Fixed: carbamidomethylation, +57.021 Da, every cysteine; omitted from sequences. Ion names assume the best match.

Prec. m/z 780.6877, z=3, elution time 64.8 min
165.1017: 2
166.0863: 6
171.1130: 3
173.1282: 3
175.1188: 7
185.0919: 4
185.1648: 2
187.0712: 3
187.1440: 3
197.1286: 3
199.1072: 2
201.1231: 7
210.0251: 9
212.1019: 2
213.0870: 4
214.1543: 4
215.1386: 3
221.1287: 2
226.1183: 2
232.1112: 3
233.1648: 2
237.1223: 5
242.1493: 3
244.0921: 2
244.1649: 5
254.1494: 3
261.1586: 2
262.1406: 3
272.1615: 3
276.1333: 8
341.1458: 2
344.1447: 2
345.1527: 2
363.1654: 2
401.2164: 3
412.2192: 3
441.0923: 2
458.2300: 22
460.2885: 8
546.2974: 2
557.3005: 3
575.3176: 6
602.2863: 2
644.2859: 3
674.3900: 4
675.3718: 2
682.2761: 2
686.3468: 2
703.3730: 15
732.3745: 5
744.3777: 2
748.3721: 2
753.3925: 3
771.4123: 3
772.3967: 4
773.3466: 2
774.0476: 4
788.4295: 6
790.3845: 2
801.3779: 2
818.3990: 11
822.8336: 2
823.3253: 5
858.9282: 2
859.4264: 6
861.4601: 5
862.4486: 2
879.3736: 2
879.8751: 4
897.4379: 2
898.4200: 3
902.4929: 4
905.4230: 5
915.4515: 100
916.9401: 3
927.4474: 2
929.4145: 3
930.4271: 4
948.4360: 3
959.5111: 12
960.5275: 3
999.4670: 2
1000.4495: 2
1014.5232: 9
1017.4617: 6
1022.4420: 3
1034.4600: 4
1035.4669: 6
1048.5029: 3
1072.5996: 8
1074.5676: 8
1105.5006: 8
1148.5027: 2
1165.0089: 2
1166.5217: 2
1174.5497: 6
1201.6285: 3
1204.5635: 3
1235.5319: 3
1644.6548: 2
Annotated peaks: y1 (175.1188), y4 (460.2885), y5 (575.3176), y6 (703.3730), y7 (818.3990), y8 (915.4515), y8++ (458.2300), y9 (1014.5232), y10 (1174.5497), b2 (171.1130), b3 (272.1615), b9 (948.4360), b10 (1035.4669), b11 (1166.5217), y5-H2O (557.3005), y6-NH3 (686.3468), y7-NH3 (801.3779), y8-H2O (897.4379), y8-NH3 (898.4200), y11-H2O++ (644.2859), b3-H2O (254.1494), b4-H2O (401.2164), b7-NH3 (773.3466), b9-H2O (930.4271), b10-H2O (1017.4617), b11-H2O (1148.5027), a3 (244.1649), internal PD-CO (185.0919), internal N[Deamidated]A (187.0712), internal LT-CO (187.1440), internal VP (197.1286), internal PD (213.0870), internal LT (215.1386), internal QN[Deamidated] (244.0921), internal FQ (276.1333), internal PDQ (341.1458)
Candidates, best first:
* GLTFQQN[Deamidated]ASSMCVPDQDTAIR, 0.40
* GLTFQ[Deamidated]QNASSMCVPDQDTAIR, 0.30
* GLTFQQ[Deamidated]NASSMCVPDQDTAIR, 0.25
Precursor neutral mass: 2339.041 Da

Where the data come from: The sample was sourced from Homo sapiens. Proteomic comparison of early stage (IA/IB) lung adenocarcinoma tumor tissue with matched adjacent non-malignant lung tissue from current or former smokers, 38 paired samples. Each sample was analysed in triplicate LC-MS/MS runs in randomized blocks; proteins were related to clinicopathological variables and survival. The digestion used trypsin. Peptides were fragmented with HCD.